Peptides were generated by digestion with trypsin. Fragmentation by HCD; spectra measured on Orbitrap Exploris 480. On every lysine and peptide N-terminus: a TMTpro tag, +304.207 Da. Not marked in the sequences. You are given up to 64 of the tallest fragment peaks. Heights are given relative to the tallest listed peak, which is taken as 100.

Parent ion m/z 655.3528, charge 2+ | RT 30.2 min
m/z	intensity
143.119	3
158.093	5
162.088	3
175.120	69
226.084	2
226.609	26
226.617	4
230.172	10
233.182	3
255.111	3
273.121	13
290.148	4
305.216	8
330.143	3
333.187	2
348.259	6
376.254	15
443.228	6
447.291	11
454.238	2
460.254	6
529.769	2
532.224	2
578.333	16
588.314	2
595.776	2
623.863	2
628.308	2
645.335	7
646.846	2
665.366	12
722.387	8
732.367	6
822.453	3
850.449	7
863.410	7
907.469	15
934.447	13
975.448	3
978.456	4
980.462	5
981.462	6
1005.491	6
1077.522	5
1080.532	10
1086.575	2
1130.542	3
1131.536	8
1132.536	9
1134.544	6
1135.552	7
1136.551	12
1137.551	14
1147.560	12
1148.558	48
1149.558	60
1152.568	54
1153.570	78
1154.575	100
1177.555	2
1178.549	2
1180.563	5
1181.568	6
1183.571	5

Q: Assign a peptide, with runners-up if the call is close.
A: {"AAMSGQGIDR": "almost certain, 99%"}

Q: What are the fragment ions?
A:
158.09 → y1-NH3
175.12 → y1
273.12 → y2-NH3
290.15 → y2
305.22 → intact tag
330.14 → internal SGQG
348.26 → a1
376.25 → b1
443.23 → y4-NH3
447.29 → b2
460.25 → y4
578.33 → b3
588.31 → y5
628.31 → y6-NH3
645.34 → y6
665.37 → b4
722.39 → b5
732.37 → y7
822.45 → a6
850.45 → b6
863.41 → y8
907.47 → b7
934.45 → y9